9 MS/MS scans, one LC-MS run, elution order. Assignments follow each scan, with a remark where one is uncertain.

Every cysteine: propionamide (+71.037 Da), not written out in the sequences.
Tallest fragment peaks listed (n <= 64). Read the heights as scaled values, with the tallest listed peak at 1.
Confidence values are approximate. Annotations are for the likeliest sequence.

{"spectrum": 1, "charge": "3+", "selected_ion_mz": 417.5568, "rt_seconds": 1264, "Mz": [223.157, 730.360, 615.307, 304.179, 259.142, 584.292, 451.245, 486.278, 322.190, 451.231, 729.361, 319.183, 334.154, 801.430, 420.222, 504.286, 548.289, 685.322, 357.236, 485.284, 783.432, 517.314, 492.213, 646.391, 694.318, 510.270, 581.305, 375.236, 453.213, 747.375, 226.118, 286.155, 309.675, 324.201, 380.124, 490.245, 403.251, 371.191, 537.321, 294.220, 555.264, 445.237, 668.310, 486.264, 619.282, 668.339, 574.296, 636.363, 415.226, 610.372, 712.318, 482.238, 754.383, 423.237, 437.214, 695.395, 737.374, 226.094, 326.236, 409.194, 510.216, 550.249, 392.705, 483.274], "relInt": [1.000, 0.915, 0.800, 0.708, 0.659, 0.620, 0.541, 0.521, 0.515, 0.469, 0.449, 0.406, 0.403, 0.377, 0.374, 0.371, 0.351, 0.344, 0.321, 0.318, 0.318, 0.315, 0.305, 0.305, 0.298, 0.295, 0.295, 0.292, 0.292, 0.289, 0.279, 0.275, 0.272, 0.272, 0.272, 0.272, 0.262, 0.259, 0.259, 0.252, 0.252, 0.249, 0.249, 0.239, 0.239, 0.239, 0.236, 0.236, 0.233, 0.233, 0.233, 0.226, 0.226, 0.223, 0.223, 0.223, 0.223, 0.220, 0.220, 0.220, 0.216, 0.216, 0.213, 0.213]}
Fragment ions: nothing assigned
Peptide: none found

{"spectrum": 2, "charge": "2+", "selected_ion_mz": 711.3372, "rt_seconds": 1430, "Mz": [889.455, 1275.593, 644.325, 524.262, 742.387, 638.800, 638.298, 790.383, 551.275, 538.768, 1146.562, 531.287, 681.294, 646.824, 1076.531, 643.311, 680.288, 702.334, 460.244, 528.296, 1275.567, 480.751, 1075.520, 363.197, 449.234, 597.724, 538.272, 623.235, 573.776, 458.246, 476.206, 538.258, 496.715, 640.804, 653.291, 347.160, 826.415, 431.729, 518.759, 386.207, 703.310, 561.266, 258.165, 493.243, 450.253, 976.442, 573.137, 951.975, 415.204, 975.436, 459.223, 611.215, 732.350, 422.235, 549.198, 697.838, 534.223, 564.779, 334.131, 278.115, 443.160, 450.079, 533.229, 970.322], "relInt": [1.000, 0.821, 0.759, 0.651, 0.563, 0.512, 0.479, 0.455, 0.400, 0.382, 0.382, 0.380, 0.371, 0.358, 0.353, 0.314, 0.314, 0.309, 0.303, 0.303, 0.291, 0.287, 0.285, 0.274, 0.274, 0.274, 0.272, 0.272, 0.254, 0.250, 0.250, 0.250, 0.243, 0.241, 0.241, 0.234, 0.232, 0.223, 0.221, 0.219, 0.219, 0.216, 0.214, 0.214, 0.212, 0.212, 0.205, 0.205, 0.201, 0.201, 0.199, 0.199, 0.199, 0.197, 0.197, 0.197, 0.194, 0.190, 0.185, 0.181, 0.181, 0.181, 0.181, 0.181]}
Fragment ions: y3 347.160 | y4 476.206 | b4 528.296 | y5 533.229 | b9^2 538.258 | b10-H2O^2 564.779 | b10^2 573.776 | b11^2 638.298 | b11^2+i 638.800 | b5 643.311 | y6 680.288 | p-H2O^2 702.334 | b6 742.387 | b7 889.455 | b9 1075.520 | b9+i 1076.531 | b10 1146.562 | b11 1275.593
Peptide: RKQN[Deamidated]DVFGEAEQ
Probability: 85%
Competing matches: RKQ[Deamidated]NDVFGEAEQ (confidence 15%)
These differ only in where the modification sits.

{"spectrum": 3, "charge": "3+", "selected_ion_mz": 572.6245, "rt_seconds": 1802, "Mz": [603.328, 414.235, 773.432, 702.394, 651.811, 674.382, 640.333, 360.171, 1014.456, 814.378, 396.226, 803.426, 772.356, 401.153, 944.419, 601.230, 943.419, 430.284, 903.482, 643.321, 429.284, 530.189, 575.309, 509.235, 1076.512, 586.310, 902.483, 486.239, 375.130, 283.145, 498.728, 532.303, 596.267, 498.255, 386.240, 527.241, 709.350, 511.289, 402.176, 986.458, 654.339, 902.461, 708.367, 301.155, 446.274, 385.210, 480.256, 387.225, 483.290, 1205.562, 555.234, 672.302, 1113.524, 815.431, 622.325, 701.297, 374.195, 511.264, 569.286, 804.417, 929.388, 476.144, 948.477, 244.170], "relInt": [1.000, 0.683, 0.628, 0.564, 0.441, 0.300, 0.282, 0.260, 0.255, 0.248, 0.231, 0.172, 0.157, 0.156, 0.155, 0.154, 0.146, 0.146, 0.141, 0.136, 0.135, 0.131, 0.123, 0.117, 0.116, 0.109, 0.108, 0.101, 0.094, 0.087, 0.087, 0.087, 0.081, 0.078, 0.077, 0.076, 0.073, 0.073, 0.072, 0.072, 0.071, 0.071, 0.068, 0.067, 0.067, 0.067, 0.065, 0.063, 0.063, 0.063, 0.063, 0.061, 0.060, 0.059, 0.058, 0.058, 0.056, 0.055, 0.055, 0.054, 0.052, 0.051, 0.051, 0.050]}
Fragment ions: y2 244.170 | b3-H2O 283.145 | b3 301.155 | int(CGK) 360.171 | a4 386.240 | y7^2 387.225 | b4-H2O 396.226 | b4 414.235 | y4 429.284 | a5 483.290 | b9-H2O^2 498.728 | b5 511.289 | int(PECE) 530.189 | y5-NH3 586.310 | int(PECEA) 601.230 | y5 603.328 | b6-H2O 622.325 | b6 640.333 | y11^2 651.811 | y6 702.394 | y12^2 708.367 | y7 773.432 | b7 814.378 | y8 902.483 | b8 943.419 | b8+i 944.419 | a9 986.458 | b9 1014.456 | y9 1076.512 | b10 1113.524 | y10 1205.562
Peptide: GDKLPECEAVCGKPK
Probability: 99%

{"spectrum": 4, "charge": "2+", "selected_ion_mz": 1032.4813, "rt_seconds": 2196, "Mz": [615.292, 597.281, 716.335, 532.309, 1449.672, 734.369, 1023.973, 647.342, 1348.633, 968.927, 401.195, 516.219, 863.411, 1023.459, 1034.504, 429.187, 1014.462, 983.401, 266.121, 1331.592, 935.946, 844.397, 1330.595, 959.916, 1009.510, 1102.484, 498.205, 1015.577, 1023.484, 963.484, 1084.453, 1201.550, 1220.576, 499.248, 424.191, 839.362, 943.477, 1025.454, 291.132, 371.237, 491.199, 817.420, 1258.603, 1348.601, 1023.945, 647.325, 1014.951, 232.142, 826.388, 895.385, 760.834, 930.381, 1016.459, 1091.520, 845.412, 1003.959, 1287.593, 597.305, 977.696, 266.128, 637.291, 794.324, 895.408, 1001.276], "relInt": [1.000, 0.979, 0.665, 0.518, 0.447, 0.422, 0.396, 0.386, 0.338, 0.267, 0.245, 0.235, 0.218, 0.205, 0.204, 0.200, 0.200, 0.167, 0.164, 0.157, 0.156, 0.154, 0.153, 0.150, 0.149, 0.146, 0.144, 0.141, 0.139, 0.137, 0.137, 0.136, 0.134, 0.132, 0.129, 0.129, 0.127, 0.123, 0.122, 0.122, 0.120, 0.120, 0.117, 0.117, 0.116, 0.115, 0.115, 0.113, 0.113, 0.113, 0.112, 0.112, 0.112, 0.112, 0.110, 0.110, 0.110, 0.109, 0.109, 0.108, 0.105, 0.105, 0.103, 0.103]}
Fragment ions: b3 266.128 | a4 401.195 | b4 429.187 | b5-H2O 498.205 | b5 516.219 | y5 532.309 | b6-H2O 597.281 | b6 615.292 | y12-H2O^2 637.291 | y6 647.342 | b7 716.335 | y7 734.369 | b9-H2O 826.388 | b9 844.397 | y8-H2O 845.412 | y8 863.411 | b18^2 895.408 | y19^2 1003.959 | p-H2O^2 1023.484 | p-NH3^2 1023.973 | b11-H2O 1084.453 | y10 1091.520 | b11 1102.484 | b12 1201.550 | y11 1220.576 | b13 1330.595 | y13-NH3 1331.592 | y13 1348.633 | y14 1449.672
Peptide: GHAYSVTGAEEVESN[Deamidated]GSLQK
Probability: 98%

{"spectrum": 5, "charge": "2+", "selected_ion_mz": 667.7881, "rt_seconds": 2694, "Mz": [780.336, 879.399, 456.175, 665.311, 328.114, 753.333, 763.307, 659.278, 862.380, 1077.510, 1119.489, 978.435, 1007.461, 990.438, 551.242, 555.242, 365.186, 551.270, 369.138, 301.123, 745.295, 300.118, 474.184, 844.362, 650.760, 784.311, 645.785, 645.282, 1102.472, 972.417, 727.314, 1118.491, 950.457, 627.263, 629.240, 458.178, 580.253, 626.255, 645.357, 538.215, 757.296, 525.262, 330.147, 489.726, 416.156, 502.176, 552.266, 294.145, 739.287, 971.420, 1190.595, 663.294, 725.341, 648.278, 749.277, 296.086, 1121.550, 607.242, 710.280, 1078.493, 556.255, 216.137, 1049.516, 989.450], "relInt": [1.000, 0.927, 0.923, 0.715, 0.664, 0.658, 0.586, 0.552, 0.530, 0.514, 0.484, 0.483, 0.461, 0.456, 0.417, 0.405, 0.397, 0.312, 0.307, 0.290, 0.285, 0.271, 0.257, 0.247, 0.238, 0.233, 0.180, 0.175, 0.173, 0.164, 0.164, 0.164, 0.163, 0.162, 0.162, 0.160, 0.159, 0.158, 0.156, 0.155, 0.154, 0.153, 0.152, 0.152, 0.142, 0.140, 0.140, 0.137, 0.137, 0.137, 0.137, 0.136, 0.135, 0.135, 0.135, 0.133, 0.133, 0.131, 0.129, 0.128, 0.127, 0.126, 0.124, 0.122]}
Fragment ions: y2-H2O 216.137 | a3 300.118 | b3 328.114 | y3 365.186 | int(DNW) 416.156 | b4 456.175 | b5-NH3 538.215 | y4 551.270 | b5 555.242 | y5-NH3 648.278 | p-NH3^2 659.278 | y5 665.311 | y6-NH3 763.307 | y6 780.336 | b7 784.311 | y7-NH3 862.380 | y7 879.399 | y8-H2O 989.450 | y8-NH3 990.438 | y8 1007.461 | y9-H2O 1118.491 | y9-NH3 1119.489
Peptide: DT[Dehydrated]EQVDNWMSK
Probability: 35%
Competing matches: DTE[Dehydrated]QVDNWMSK (confidence 25%); D[Dehydrated]TEQVDNWMSK (confidence 25%)
These differ only in where the modification sits.

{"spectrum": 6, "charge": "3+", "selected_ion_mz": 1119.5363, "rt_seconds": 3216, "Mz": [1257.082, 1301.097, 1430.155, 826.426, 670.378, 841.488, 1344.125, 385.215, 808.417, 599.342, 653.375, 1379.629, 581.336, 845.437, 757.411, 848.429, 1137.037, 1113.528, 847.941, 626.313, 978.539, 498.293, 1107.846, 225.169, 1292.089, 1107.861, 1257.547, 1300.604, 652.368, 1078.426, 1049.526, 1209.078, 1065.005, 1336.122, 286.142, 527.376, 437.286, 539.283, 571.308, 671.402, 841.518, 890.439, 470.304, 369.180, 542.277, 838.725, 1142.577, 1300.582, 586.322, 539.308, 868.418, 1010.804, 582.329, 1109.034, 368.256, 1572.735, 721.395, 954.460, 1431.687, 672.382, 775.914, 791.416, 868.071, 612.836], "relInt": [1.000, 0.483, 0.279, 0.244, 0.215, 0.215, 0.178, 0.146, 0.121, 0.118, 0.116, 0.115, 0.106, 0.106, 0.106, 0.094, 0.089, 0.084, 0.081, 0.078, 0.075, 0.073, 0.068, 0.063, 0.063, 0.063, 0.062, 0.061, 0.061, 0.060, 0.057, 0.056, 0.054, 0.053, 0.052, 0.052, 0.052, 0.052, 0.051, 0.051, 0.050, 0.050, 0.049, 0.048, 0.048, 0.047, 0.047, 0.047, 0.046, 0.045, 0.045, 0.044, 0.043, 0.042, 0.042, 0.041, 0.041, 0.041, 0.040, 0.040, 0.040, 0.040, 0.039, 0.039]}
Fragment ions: int(LDG) 286.142 | b4 385.215 | b5 498.293 | y11^2 539.308 | b6-H2O 581.336 | b6 599.342 | b7-H2O 652.368 | b7 670.378 | b8 757.411 | y18^2 775.914 | b9-H2O 826.426 | y9 841.488 | y20^2 847.941 | y10 978.539 | p-H2O^3 1113.528 | b13 1142.577 | y30^2 1257.082 | y31-NH3^2 1292.089 | y31^2 1300.604 | y32^2 1344.125 | y33^2 1379.629 | y34^2 1430.155 | y37^2 1572.735
Peptide: VLDGLTASSPGSGSSSGSN[Deamidated]SGGGAGSGSVHPAGTAGVLR
Probability: 75%
Competing matches: something unlisted (confidence 25%)

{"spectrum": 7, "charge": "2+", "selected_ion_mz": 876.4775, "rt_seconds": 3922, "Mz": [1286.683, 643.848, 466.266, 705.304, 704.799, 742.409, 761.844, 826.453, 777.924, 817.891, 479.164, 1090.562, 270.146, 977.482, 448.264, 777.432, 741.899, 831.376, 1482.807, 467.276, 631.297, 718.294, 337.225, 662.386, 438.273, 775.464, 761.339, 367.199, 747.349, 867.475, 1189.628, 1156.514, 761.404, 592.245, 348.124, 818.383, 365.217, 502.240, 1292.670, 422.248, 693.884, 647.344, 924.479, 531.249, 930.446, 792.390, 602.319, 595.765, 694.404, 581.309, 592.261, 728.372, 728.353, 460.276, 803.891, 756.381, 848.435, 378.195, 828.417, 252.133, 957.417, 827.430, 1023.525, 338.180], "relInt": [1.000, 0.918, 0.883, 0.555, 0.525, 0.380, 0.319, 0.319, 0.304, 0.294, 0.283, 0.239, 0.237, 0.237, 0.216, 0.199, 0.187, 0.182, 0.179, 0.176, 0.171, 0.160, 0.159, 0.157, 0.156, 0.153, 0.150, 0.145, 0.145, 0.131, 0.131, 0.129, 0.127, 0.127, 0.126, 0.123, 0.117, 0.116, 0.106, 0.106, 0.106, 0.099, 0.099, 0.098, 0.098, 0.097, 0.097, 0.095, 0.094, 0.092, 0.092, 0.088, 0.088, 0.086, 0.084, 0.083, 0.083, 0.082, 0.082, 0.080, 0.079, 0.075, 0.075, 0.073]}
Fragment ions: b3-H2O 252.133 | b3 270.146 | int(PAPV) 365.217 | b4 367.199 | a5 438.273 | y4 460.276 | b5 466.266 | y12^2 643.848 | b7 662.386 | y14^2 741.899 | y7 761.404 | b8 775.464 | y15^2 777.432 | y8 848.435 | p-H2O^2 867.475 | y9 977.482 | y10 1090.562 | y11 1189.628 | y12 1286.683 | b13 1292.670 | y14 1482.807
Peptide: TPAPVPVIESTEAIEAK
Probability: 99%

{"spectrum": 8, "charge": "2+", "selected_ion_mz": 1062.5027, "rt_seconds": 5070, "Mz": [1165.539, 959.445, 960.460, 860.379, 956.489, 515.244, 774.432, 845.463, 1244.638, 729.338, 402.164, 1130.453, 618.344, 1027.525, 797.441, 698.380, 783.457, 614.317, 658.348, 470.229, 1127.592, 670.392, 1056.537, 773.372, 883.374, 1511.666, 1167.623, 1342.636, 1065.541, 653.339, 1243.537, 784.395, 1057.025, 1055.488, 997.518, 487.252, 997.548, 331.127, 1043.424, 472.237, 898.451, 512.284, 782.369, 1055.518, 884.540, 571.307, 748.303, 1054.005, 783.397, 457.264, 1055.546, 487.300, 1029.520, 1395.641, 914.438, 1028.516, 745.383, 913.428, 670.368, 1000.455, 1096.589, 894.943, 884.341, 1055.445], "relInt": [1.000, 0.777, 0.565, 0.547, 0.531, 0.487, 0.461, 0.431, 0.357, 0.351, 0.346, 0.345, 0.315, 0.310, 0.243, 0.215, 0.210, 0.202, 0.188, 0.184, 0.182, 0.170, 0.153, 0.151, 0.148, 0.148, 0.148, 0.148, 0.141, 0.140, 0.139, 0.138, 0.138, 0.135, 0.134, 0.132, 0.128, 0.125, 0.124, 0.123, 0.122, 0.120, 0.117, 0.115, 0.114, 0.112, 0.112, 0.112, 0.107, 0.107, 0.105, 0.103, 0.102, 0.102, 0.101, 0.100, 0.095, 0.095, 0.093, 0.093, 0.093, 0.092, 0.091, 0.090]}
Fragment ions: b4 331.127 | b5 402.164 | a6 487.252 | b6 515.244 | b7 614.317 | b8 729.338 | b9 860.379 | y7 883.374 | b10 959.445 | y10 1165.539 | y12 1395.641
Peptide: SGDAAIVDMVPGKPMCVESF
Probability: 90%

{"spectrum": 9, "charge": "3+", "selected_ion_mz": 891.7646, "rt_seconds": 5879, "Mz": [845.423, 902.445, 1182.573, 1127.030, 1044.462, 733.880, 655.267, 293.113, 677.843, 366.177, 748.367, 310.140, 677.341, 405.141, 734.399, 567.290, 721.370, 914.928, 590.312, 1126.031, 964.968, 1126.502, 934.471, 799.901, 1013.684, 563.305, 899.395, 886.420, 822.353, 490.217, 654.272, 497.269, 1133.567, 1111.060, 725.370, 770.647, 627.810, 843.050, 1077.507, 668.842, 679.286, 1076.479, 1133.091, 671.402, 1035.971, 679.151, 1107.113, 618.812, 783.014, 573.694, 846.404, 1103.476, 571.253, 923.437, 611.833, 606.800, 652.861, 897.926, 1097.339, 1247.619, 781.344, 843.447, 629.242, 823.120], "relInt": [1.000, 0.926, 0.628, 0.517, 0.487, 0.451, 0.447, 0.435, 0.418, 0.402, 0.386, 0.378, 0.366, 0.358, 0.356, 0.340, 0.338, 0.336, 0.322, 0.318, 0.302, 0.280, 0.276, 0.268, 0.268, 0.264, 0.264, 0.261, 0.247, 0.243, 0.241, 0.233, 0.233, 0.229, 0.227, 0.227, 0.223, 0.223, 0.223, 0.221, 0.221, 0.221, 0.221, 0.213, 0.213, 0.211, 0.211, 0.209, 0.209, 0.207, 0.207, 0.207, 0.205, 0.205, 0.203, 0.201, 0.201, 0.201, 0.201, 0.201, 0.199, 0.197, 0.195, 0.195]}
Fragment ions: y2-NH3 293.113 | y2 310.140 | b3 366.177 | b10^2 571.253 | b11^2 627.810 | b12^2 677.341 | b12^2+i 677.843 | b13^2 733.880 | y6 748.367 | y7 845.423 | b15^2 886.420 | y8 902.445 | b16^2 914.928 | b9 1044.462 | y9 1076.479 | b20^2 1126.031 | b21^2 1182.573
Peptide: DHLPPPEEEPLVLMCGPPPMIQY
Probability: 99%

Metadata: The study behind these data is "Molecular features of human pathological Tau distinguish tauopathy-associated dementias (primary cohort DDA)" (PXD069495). The material is from Homo sapiens. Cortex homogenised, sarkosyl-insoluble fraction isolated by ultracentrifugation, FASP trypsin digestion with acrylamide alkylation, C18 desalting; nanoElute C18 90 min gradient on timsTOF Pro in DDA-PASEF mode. Recorded for this sample: material: cerebral cortex; clinical group: Alzheimer disease; extract: sarkosyl-insoluble fraction. Proteins were subjected to digestion with trypsin. Instrument of acquisition: timsTOF Pro.